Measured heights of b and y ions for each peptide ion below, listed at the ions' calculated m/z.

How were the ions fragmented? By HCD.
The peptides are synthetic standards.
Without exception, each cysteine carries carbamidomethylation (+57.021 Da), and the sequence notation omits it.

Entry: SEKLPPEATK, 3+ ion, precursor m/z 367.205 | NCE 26
147.113 = 18% [y1]
173.092 = 3% [b3++]
217.082 = 9% [b2]
229.634 = 1% [b4++]
248.160 = 16% [y2]
273.150 = 7% [y5++]
278.160 = 12% [b5++]
319.198 = 36% [y3]
321.676 = 26% [y6++]
326.687 = 7% [b6++]
345.177 = 17% [b3]
391.208 = 1% [b7++]
448.240 = 35% [y4]
458.261 = 100% [b4]
506.787 = 2% [y9++]
545.293 = 94% [y5]
555.314 = 33% [b5]
642.346 = 39% [y6]
755.430 = 6% [y7]
781.409 = 1% [b7]

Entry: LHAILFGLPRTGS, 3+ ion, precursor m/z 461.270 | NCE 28
106.050 = 1% [y1]
163.071 = 1% [y2]
251.150 = 6% [b2]
259.140 = 13% [y5++]
315.682 = 1% [y6++]
322.187 = 13% [b3]
348.216 = 1% [b6++]
376.726 = 1% [b7++]
420.220 = 2% [y4]
435.271 = 12% [b4]
517.273 = 100% [y5]
548.355 = 11% [b5]
630.357 = 3% [y6]
687.378 = 16% [y7]
695.424 = 2% [b6]
752.445 = 25% [b7]
834.447 = 2% [y8]
865.529 = 1% [b8]

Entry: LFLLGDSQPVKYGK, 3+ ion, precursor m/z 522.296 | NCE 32
147.113 = 51% [y1]
204.134 = 21% [y2]
261.160 = 100% [b2]
346.211 = 6% [y6++]
367.198 = 27% [y3]
374.244 = 19% [b3]
453.756 = 11% [y8++]
495.293 = 19% [y4]
539.780 = 50% [y10++]
594.361 = 5% [y5]
596.322 = 47% [y11++]
652.864 = 22% [y12++]
691.414 = 92% [y6]
726.398 = 10% [y13++]
906.504 = 13% [y8]
1021.531 = 6% [y9]

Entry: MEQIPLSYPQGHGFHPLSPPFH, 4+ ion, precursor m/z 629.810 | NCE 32
156.077 = 51% [y1]
249.129 = 1% [y4++]
261.090 = 35% [b2]
303.145 = 4% [y2]
360.187 = 7% [y9+++]
389.149 = 100% [b3]
397.713 = 14% [y7++]
400.198 = 11% [y3]
466.243 = 3% [y8++]
497.251 = 57% [y4]
502.233 = 13% [b4]
518.925 = 19% [y14+++]
568.288 = 3% [y10++]
573.279 = 3% [y15+++]
584.283 = 20% [y5]
599.286 = 2% [b5]
602.290 = 7% [y16+++]
636.817 = 3% [y11++]
639.985 = 4% [y17+++]
665.328 = 11% [y12++]
672.336 = 54% [y18+++]
697.367 = 2% [y6]
710.030 = 4% [y19+++]
712.370 = 1% [b6]
729.357 = 3% [y13++]
777.884 = 77% [y14++]
794.420 = 31% [y7]
799.402 = 3% [b7]
859.415 = 11% [y15++]
902.931 = 28% [y16++]
931.478 = 9% [y8]
959.473 = 8% [y17++]
962.465 = 1% [b8]
1008.000 = 14% [y18++]
1059.518 = 4% [b9]
1078.547 = 2% [y9]
1135.568 = 3% [y10]
1272.627 = 2% [y11]
1329.649 = 3% [y12]
1554.760 = 2% [y14]

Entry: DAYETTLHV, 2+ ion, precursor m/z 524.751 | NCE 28
118.086 = 9% [y1]
187.071 = 37% [b2]
255.145 = 59% [y2]
350.135 = 18% [b3]
368.229 = 11% [y3]
431.719 = 25% [y7++]
469.277 = 17% [y4]
479.177 = 5% [b4]
570.325 = 100% [y5]
699.367 = 91% [y6]
862.430 = 68% [y7]
933.468 = 1% [y8]

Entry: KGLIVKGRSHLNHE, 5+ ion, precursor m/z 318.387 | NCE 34
148.060 = 57% [y1]
186.124 = 31% [b2]
285.119 = 100% [y2]
298.151 = 15% [y7+++]
299.208 = 96% [b3]
359.856 = 13% [y9+++]
399.162 = 36% [y3]
412.292 = 12% [b4]
475.234 = 79% [y8++]
512.246 = 13% [y4]
539.281 = 94% [y9++]
588.815 = 16% [y10++]

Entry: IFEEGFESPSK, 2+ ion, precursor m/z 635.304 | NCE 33
147.113 = 22% [y1]
234.145 = 9% [y2]
261.160 = 60% [b2]
331.198 = 67% [y3]
390.202 = 12% [b3]
418.230 = 62% [y4]
547.272 = 18% [y5]
694.341 = 14% [y6]
751.362 = 59% [y7]
880.405 = 48% [y8]
1009.447 = 100% [y9]
1156.516 = 36% [y10]

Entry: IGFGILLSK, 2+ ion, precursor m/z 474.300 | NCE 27
147.113 = 2% [y1]
171.113 = 23% [b2]
234.145 = 9% [y2]
287.202 = 1% [y5++]
318.181 = 4% [b3]
347.229 = 8% [y3]
375.203 = 4% [b4]
389.247 = 17% [y7++]
417.758 = 1% [y8++]
460.313 = 13% [y4]
488.287 = 5% [b5]
573.397 = 9% [y5]
601.371 = 4% [b6]
630.419 = 36% [y6]
714.455 = 1% [b7]
777.487 = 41% [y7]
801.487 = 1% [b8]
834.508 = 100% [y8]

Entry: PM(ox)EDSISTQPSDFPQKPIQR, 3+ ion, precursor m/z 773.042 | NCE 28
175.119 = 12% [y1]
245.095 = 45% [b2]
257.161 = 2% [y4++]
303.178 = 3% [y2]
321.208 = 3% [y5++]
374.138 = 21% [b3]
433.764 = 45% [y7++]
489.165 = 33% [b4]
507.298 = 58% [y8++]
513.314 = 51% [y4]
564.812 = 6% [y9++]
576.197 = 16% [b5]
608.328 = 1% [y10++]
641.409 = 9% [y5]
656.854 = 100% [y11++]
689.281 = 20% [b6]
720.883 = 7% [y12++]
769.468 = 8% [y6]
771.407 = 16% [y13++]
776.313 = 12% [b7]
814.923 = 50% [y14++]
866.521 = 70% [y7]
871.465 = 15% [y15++]
877.361 = 4% [b8]
914.981 = 25% [y16++]
972.495 = 16% [y17++]
1005.419 = 21% [b9]
1013.589 = 18% [y8]
1037.016 = 42% [y18++]
1110.534 = 10% [y19++]
1128.616 = 7% [y9]
1215.648 = 6% [y10]
1304.531 = 9% [b12]
1312.701 = 52% [y11]
1451.599 = 3% [b13]

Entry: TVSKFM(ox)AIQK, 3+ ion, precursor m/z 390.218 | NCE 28
138.089 = 1% [y2++]
147.113 = 23% [y1]
201.123 = 21% [b2]
275.171 = 16% [y2]
377.202 = 3% [y6++]
388.255 = 8% [y3]
391.199 = 1% [b7++]
441.249 = 24% [y7++]
459.293 = 16% [y4]
484.765 = 100% [y8++]
534.299 = 14% [y9++]
606.328 = 16% [y5]
753.396 = 67% [y6]
781.391 = 1% [b7]
881.491 = 3% [y7]
968.523 = 2% [y8]

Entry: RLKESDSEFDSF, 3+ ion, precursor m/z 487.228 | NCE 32
166.086 = 100% [y1]
253.118 = 22% [y2]
270.192 = 6% [b2]
473.235 = 28% [b8++]
546.770 = 11% [b9++]
604.283 = 19% [b10++]
729.389 = 14% [b6]
816.421 = 8% [b7]
945.464 = 27% [b8]

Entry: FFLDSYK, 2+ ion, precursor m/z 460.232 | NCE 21
147.113 = 2% [y1]
295.144 = 41% [b2]
310.176 = 1% [y2]
313.163 = 1% [y5++]
386.697 = 3% [y6++]
397.208 = 7% [y3]
408.228 = 2% [b3]
512.235 = 14% [y4]
523.255 = 1% [b4]
610.287 = 1% [b5]
625.319 = 100% [y5]
772.388 = 23% [y6]